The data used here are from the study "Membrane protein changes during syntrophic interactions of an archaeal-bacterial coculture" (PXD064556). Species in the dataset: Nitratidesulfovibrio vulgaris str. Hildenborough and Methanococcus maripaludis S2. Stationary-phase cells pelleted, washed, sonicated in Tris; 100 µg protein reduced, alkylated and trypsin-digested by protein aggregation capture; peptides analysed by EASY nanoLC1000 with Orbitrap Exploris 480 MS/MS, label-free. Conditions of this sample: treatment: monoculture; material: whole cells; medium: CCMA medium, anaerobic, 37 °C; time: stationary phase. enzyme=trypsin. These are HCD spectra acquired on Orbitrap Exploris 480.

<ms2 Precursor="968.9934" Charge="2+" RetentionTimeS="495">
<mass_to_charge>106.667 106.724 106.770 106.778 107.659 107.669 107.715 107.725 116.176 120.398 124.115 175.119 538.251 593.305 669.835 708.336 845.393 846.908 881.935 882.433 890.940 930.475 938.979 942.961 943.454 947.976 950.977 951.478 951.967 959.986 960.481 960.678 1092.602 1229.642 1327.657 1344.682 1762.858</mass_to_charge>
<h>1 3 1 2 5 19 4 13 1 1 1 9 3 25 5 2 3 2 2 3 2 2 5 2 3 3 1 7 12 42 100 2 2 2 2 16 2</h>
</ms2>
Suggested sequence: QVNKESIHRHDAFAER, probability 0.90
Monoisotopic mass: 1935.9664 Da
Mass error: +3.0 ppm
Intensity explained: 69%
Taxon: Methanococcus maripaludis
Peak annotations: 175.119 -> y1, 593.305 -> y5, 669.835 -> y11++, 708.336 -> y6, 845.393 -> y7, 846.908 -> y14-NH3++, 881.935 -> b15++, 882.433 -> b15++ M+1, 959.986 -> parent-H2O++, 960.481 -> parent-NH3++, 1092.602 -> b9, 1229.642 -> b10, 1327.657 -> b11-NH3, 1344.682 -> b11, 1762.858 -> b15